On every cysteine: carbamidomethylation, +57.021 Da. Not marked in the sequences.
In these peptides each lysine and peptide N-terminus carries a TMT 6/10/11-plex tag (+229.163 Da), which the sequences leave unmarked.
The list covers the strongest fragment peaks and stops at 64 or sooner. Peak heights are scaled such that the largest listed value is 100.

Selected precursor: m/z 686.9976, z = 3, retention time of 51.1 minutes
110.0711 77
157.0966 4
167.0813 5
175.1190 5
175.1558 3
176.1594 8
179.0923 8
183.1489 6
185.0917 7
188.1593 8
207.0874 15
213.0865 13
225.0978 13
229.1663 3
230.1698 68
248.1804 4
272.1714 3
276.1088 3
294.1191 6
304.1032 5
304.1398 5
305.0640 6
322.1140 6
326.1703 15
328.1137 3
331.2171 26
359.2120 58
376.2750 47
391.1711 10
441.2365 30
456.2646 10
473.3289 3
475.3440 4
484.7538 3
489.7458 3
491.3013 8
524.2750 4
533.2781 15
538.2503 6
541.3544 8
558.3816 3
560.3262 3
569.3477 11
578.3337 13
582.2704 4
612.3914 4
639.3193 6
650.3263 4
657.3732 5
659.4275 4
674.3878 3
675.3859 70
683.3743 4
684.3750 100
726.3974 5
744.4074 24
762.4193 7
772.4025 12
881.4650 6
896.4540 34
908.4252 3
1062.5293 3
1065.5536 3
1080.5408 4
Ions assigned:
684.38,b4
110.07,imm H
675.39,y4
230.17,tag ion
359.21,b1
376.28,y1
896.45,b6
441.24,y6-H3PO4++
331.22,a1
744.41,y5-H3PO4
533.28,y8-H3PO4++
326.17,int(PLD)
207.09,int(SH-H2O)
225.10,int(SH)
213.09,int(DP)
578.33,y3
569.35,b3
456.26,b2
491.30,y2
541.35,a3
185.09,int(PS)
639.32,y10-H3PO4++
538.25,int(PLDPD)
305.06,int(HS(ph))
881.47,y6-H3PO4
657.37,y4-H2O
167.08,int(PS-H2O)
157.10,int(PS-CO)
582.27,y8++
1080.54,b8
1062.53,b8-H2O
1065.55,y8-H3PO4
484.75,y7-H3PO4++
328.11,int(DPD)
560.33,y3-H2O
Best candidate: EPLDPDPSHS(ph)PSDK
Estimated probability: 0.99
PTMs: phosphorylation on S10
Molecular formula: C80[13C]8H138N19[15N]2O33P
Monoisotopic mass: 2057.9713 Da
Precursor mass error: -0.1 ppm
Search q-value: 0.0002
From protein: Torsin-1A-interacting protein 2 (TOR1AIP2, Q8NFQ8)
Protein positions: 111-124
Organism: Homo sapiens
Observed mass: 2057.971 Da

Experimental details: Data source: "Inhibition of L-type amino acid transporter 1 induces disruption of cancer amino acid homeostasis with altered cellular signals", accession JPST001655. The specimen is from Homo sapiens. Phosphoproteomics of three human biliary tract cancer cell lines treated briefly with the LAT1 inhibitor JPH203 versus untreated controls. Cells were treated for 15 or 30 minutes to find immediate phosphorylation signaling changes. Conditions of this sample: material: biliary tract cancer cells; strain: KKU-100; time: 30 min; extract: Fe(III)-IMAC phosphopeptide enrichment. The sample was digested using trypsin. Instrument used: Q Exactive.